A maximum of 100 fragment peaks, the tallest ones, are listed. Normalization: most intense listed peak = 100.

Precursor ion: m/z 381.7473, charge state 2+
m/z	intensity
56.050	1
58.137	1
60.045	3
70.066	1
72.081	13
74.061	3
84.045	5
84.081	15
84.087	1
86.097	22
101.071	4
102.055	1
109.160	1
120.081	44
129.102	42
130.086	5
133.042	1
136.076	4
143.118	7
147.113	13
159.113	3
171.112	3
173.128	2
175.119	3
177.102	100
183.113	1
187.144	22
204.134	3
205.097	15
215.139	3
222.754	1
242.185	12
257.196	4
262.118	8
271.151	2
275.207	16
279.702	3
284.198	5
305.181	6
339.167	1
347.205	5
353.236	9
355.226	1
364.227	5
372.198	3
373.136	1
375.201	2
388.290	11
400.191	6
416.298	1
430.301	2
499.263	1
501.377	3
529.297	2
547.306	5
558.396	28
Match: GFGIIKK (99%)
Intensity explained: 76%; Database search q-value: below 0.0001; Source protein: 3-hydroxybutyryl-CoA dehydrogenase (BATR1942_10385, A0ABM5LYR4); Protein positions: 42-48; Organism: Bacillus atrophaeus; Neutral mass: 761.480 Da
Fragment matches:
m/z 147.113: y1
m/z 275.207: y2
m/z 388.290: y3
m/z 501.377: y4
m/z 558.396: y5
m/z 279.702: y5(2+)
m/z 353.236: y6(2+)
m/z 205.097: b2
m/z 262.118: b3
m/z 375.201: b4
m/z 129.102: y1-H2O
m/z 130.086: y1-NH3
m/z 257.196: y2-H2O
m/z 177.102: a2
m/z 347.205: a4
m/z 143.118: internal GI-CO
m/z 171.112: internal GI
m/z 242.185: internal IK
m/z 284.198: internal GII
m/z 84.081: imm. K-NH3
m/z 86.097: imm. L/I
m/z 120.081: imm. F

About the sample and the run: The sample was taken from Bacillus atrophaeus ATCC 9372. Recorded for this sample: strain: ATCC 9372; material: spores; extract: SDS-PAGE single band, trypsin digest. The protease used was trypsin. Data were collected on Q Exactive HF.